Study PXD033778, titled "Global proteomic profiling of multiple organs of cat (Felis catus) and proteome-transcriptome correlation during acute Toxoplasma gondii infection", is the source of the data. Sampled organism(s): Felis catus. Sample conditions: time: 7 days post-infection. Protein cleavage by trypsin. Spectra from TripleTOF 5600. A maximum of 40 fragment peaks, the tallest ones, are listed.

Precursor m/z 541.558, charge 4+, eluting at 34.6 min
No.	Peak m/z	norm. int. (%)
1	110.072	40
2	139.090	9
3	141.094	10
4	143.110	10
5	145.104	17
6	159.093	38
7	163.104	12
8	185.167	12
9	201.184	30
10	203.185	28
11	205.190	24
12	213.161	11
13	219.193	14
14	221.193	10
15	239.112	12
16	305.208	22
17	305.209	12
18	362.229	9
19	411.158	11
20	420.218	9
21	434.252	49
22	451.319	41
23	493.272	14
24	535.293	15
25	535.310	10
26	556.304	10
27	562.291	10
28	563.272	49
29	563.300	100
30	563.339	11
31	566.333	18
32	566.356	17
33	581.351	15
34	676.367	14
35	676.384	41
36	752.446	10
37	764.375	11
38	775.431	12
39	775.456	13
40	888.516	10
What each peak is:
451.319,y1 +K(+304.21)
566.356,y2 +D
752.446,y4 +SV
434.252,b1 +(+304.21)-E
563.300,b2 +E
676.384,b3 +I
775.456,b4 +V
535.310,a2
110.072,immonium H
ID: (+304.21)-EEIVLLTHGDSVDK(+304.21)
P(correct): 0.99
Modified residues: an iTRAQ 8-plex tag on the N-terminus and an iTRAQ 8-plex tag on K14; Molecular formula: C81[13C]14H159N23[15N]2O31; Intensity explained: 40%; Protein match: GMP synthase (glutamine-hydrolyzing) (GMPS, A0ABI7WN16); Protein positions: 250-263; Taxon: Felis catus; Precursor neutral mass: 2162.203 Da; Residues whose order the peaks leave open: L5-D10, S11-V12